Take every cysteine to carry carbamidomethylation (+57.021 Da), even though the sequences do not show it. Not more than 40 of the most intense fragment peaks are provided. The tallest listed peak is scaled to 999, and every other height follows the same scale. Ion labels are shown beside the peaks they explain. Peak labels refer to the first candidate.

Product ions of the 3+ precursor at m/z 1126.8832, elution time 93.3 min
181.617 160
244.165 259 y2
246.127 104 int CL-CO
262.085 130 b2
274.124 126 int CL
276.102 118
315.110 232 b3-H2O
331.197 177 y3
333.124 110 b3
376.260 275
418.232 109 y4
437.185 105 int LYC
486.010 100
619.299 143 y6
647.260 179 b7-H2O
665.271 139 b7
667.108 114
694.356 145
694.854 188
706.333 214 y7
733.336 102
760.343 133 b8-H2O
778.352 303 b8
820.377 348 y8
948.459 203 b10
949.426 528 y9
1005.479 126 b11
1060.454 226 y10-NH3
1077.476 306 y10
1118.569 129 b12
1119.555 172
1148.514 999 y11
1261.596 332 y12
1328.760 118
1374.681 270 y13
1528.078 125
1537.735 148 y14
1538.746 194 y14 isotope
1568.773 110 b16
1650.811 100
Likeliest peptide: TCAFGGAIGLGISSLYCLYLIAQENSSNSSPK [firm, 99%]
Mods: only the fixed ones; Calculated mass: 3377.6272 Da; Explained intensity: 79%; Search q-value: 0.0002; Taxon: Drosophila melanogaster; Residues whose order the peaks leave open: T1-C2, F4-A7, G9-L10, S13-Y16, C17-L18, S27-N28, P31-K32

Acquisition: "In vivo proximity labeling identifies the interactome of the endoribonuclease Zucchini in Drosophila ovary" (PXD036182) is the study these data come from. In terms of species, the sample is from Drosophila melanogaster. Sample details: material: ovary; extract: streptavidin-enriched biotinylated peptides. The digest was prepared with trypsin. The mass spectrometer used was Orbitrap Eclipse, with HCD as the fragmentation method.